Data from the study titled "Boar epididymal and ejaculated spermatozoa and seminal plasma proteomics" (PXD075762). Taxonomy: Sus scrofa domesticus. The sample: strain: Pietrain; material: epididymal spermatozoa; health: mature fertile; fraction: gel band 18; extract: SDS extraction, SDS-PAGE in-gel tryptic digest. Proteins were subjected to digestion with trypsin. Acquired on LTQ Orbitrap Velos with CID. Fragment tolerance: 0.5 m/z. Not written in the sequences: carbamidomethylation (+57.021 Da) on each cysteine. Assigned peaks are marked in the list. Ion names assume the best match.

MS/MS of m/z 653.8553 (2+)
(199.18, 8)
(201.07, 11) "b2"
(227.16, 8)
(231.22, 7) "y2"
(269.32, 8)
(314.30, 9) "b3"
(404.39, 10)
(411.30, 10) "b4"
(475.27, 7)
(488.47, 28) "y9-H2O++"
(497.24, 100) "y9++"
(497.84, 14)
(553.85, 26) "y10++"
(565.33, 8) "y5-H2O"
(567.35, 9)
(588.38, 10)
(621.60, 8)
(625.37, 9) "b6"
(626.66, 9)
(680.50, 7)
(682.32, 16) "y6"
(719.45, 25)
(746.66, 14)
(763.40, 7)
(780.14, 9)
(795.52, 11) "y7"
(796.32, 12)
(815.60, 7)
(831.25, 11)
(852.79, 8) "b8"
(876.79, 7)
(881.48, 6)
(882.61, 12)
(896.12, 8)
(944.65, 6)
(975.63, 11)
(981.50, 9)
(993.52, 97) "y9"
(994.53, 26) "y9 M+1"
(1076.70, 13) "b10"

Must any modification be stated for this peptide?
No.

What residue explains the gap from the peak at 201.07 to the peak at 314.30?
It works out to 113.23, which fits leucine or isoleucine (L/I) (residue mass 113.08).

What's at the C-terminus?
D = aspartate.

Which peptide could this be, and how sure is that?
SIIPTIVQHSPD (almost certain, 99%)

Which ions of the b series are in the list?
b2, b3, b4, b6, b8 and b10.

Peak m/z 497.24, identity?
The ion y9++ gives the peak at m/z 497.24; it corresponds to the last 9 residues (PTIVQHSPD), charge 2+.

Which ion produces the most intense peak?
The annotation at m/z 497.24 is y9++, which stands for the last 9 residues (PTIVQHSPD), charge 2+.

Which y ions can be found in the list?
y2, y6, y7, y9 and y10.